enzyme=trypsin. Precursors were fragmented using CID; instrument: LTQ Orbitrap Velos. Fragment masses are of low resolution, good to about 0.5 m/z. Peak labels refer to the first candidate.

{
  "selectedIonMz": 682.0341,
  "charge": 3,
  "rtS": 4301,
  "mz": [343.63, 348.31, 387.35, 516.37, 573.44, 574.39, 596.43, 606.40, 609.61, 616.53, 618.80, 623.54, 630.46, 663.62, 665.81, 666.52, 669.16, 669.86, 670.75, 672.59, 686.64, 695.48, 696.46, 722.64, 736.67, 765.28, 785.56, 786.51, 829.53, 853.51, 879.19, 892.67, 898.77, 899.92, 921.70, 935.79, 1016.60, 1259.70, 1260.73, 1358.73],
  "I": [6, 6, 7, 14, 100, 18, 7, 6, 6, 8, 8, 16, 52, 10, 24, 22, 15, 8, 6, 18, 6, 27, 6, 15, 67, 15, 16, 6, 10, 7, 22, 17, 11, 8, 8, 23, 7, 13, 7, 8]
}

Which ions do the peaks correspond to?
y3 387.35, y4 516.37, y5 573.44, y6 686.64, y7 785.56, y11^2+ 596.43, y17^2+ 892.67, b8 853.51, b9 1016.60, b12 1259.70, b12^2+ 630.46, b13 1358.73, b14^2+ 736.67, b15^2+ 765.28, b16^2+ 829.53, b17^2+ 879.19, b18^2+ 935.79, a3 348.31, y5 isotope 574.39, y7 isotope 786.51, b12 isotope 1260.73

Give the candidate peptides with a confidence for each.
LFDGAHVLYGGEVIGEVLR
Chance of being right: 99%

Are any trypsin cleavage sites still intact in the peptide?
Count: 0.

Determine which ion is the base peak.
Assignment for m/z 573.44: y5, i.e. the last 5 residues (GEVLR), charge 1+.

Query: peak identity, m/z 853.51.
mz=853.51; ion=b8; description=the first 8 residues (LFDGAHVL), charge 1+

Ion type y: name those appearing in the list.
y3, y4, y5, y6, y7, y11 and y17.